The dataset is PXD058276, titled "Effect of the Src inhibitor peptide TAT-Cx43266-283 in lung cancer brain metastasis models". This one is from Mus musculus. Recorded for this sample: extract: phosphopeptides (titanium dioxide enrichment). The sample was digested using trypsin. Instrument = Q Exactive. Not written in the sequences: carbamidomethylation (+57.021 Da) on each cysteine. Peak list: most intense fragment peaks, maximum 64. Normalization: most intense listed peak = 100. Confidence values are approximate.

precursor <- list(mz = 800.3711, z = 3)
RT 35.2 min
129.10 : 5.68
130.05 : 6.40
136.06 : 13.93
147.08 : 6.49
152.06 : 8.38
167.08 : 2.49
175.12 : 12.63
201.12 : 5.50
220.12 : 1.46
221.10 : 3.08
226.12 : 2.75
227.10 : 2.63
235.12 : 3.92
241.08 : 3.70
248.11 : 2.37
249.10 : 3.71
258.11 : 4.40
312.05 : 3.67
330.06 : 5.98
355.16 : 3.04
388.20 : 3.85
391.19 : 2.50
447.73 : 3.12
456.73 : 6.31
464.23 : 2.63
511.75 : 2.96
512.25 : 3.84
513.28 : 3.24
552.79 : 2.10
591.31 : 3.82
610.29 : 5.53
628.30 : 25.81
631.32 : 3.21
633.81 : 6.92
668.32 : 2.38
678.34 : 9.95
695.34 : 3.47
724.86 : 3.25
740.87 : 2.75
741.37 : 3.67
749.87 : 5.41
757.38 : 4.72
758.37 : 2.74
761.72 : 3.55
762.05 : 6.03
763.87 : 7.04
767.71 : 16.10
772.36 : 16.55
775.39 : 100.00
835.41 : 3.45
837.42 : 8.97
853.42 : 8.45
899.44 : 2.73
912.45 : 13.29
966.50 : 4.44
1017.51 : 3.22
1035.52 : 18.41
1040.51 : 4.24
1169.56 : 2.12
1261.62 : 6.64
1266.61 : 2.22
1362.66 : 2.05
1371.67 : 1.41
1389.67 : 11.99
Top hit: EVQRDPQLS[Phospho]PEQHPSSLSER
Chance of being right: 0.99
Modifications: phosphorylation on S9
Mass error: +0.0 ppm
Explained intensity: 75%
Bond coverage: 13 of 19
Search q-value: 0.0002
Protein's organism: Mus musculus
Observed mass: 2398.091 Da
Peak labels:
175.12 → y1
201.12 → a2
226.12 → internal PQ
227.10 → internal PE
235.12 → internal HP
258.11 → internal EQ
355.16 → internal PEQ
388.20 → y7 2+
391.19 → y3
447.73 → y8-H2O 2+
456.73 → y8 2+
511.75 → y9-H2O 2+
512.25 → y9-NH3 2+
513.28 → b4
591.31 → y5
610.29 → b5-H2O
628.30 → b5
631.32 → b11-H3PO4 2+
633.81 → y11 2+
668.32 → y12-H3PO4 2+
678.34 → y6
695.34 → b12-H3PO4 2+
724.86 → y13-H3PO4 2+
757.38 → y7-H2O
758.37 → y7-NH3
763.87 → b13-H3PO4 2+
767.71 → parent-H3PO4 3+
775.39 → y7
835.41 → b7-H2O
837.42 → y15-H3PO4 2+
853.42 → b7
899.44 → b16-H3PO4 2+
912.45 → y8
966.50 → b8
1035.52 → b9-H3PO4
1040.51 → y9
1169.56 → y10
1261.62 → b11-H3PO4
1266.61 → y11
1389.67 → b12-H3PO4